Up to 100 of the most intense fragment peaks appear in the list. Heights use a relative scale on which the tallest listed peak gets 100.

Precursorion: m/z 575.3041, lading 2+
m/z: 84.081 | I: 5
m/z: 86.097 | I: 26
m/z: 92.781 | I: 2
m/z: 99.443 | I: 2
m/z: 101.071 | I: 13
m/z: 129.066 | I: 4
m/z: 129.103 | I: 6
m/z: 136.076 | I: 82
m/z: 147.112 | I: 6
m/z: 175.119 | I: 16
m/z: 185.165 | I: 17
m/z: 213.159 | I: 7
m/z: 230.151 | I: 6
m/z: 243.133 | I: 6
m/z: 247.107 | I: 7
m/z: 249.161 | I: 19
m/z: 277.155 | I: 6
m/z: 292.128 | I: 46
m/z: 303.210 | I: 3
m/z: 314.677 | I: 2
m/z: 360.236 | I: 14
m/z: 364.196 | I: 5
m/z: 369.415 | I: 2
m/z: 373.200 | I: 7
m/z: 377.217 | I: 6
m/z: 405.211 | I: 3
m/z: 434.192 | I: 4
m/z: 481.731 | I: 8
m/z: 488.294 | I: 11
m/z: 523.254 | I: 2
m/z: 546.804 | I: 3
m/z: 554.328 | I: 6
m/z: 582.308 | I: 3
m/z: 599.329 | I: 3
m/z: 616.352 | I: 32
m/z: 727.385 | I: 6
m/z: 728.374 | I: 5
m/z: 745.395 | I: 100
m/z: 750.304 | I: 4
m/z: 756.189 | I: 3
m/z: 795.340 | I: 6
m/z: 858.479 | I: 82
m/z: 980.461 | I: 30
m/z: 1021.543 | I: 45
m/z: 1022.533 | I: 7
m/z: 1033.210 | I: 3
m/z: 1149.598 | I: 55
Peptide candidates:
1. GAYIEQQGKR, firm, 99%
Chemical formula: C49H80N16O16
Theoretical neutral mass: 1148.5938 Da
Precursor mass error: -0.2 ppm
Cleavages seen: 8 of 9
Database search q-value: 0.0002
Neutral mass: 1148.594 Da
Residues whose order the peaks leave open: G1-A2
Marked peaks: 175.119 [y1], 303.210 [y2], 360.236 [y3], 488.294 [y4], 616.352 [y5], 745.395 [y6], 373.200 [y6 2+], 858.479 [y7], 1021.543 [y8], 129.066 [b2], 292.128 [b3], 405.211 [b4], 599.329 [y5-NH3], 727.385 [y6-H2O], 728.374 [y6-NH3], 364.196 [y6-H2O 2+], 101.071 [a2], 377.217 [a4], 1149.598 [p], 243.133 [internal-IE], 249.161 [internal-YI-CO], 277.155 [internal-YI], 84.081 [Imm-K-NH3], 86.097 [Imm-L/I], 136.076 [Imm-Y]

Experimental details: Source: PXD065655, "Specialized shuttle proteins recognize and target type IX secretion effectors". Species sampled: Flavobacterium johnsoniae. Sample details: strain: CJ1827 (streptomycin-resistant derivative of ATCC 17061); material: cell lysate; medium: Casitone Yeast Extract (CYE); extract: anti-GFP co-immunoprecipitation after DSSO cross-linking. The proteins were cleaved with trypsin. Instrument for these spectra: Q Exactive Plus. Processing: isotope clusters collapsed and converted to charge 1; other peaks left as measured.